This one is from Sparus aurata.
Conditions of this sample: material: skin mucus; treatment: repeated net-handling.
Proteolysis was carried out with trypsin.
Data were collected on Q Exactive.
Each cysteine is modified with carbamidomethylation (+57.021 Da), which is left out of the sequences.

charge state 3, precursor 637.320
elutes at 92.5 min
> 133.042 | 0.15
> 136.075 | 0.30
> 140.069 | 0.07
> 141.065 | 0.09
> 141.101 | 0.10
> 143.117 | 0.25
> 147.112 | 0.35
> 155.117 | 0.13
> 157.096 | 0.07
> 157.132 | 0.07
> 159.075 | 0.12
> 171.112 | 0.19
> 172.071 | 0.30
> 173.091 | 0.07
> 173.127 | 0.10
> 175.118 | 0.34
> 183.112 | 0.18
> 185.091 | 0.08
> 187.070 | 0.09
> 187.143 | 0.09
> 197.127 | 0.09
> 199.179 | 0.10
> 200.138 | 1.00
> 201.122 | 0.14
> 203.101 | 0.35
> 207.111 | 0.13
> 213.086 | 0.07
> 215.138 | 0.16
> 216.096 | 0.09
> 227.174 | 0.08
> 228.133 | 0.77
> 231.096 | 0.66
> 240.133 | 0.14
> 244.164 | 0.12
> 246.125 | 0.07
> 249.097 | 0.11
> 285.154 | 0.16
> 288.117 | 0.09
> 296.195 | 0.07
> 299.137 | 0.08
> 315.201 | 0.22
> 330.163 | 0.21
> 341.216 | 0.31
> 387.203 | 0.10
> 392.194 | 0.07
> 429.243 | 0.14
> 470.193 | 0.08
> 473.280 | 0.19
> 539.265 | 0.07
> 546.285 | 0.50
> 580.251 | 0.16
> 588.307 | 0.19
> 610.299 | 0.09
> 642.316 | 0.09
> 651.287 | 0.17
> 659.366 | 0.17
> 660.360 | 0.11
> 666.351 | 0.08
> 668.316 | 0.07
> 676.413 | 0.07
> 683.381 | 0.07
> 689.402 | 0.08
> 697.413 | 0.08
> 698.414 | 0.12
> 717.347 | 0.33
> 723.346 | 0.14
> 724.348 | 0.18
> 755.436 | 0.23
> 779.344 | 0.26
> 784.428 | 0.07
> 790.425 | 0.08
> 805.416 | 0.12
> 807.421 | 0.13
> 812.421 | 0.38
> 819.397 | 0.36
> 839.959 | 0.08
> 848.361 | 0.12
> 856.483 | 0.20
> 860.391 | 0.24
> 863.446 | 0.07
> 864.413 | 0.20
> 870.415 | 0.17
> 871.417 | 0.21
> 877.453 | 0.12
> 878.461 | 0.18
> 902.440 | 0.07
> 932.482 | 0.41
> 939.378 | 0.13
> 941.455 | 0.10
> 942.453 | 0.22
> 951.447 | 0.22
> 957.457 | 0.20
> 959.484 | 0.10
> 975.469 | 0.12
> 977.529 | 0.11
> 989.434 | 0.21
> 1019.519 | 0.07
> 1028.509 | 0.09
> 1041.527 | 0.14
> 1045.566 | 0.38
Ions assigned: b7 = 812.421, y1 = 175.118, y6 = 717.347, a2 = 143.117, b8-NH3 = 942.453, y8 = 951.447, y7 = 864.413, y5 = 588.307, y4 = 473.280, b2 = 171.112, y14++ = 870.415, b8 = 959.484, b9-H2O = 1028.509, b6-NH3 = 666.351, a7 = 784.428, b6 = 683.381
Proposed peptides:
  AVIRENEFSFEDNAIR (0.99)
Modified residues: none
Chemical formula: C83H128N24O28
Intensity explained: 18%
Backbone bonds with an ion: 9 of 15
Protein: Chromodomain helicase DNA binding protein 4a (CHD4, A0A671WNP1)
Protein's organism: Sparus aurata
Order not fixed by the main ion series: A1-V2, I3-N6, N13-I15
Further peaks fit a co-eluting peptide: NIIICLPTGSGK (2+, m/z 636.85): y1 = 147.112, b2 = 228.133, b3 = 341.216, y6 = 546.285, y7 = 659.366, y8 = 819.397, y9 = 932.482, y10 = 1045.566